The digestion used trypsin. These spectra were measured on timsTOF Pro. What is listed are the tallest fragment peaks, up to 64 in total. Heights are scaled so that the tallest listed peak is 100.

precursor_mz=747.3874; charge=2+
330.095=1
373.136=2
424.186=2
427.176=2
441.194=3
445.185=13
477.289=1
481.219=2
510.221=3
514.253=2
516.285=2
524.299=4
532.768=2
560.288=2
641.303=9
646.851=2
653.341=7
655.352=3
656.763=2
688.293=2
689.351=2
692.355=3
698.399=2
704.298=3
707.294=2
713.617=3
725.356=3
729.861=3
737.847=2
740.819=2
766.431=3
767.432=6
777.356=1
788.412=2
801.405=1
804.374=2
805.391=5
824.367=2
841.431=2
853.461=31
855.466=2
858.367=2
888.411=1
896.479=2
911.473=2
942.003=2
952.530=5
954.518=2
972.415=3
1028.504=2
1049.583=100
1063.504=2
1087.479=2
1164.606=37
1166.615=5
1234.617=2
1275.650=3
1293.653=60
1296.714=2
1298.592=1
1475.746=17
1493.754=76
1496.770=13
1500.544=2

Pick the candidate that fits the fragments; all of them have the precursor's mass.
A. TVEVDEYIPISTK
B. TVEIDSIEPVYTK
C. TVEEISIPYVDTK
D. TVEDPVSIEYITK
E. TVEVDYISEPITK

Option D, TVEDPVSIEYITK. For the b and y ions, the match counts are 2 for A, 2 for B, 2 for C, 11 for D and 2 for E.

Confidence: 0.99
Peaks accounted for: 524.299 is y4, 653.341 is y5 +E, 766.431 is y6 +I, 853.461 is y7 +S, 952.530 is y8 +V, 1049.583 is y9 +P, 1164.606 is y10 +D, 1293.653 is y11 +E, 445.185 is b4, 641.303 is b6 +PV, 841.431 is b8 +SI, 516.285 is y9-H2O^2, 1275.650 is y11-H2O, 427.176 is b4-H2O, 1493.754 is precursor, 441.194 is internal VEDP, 689.351 is internal PVSIEY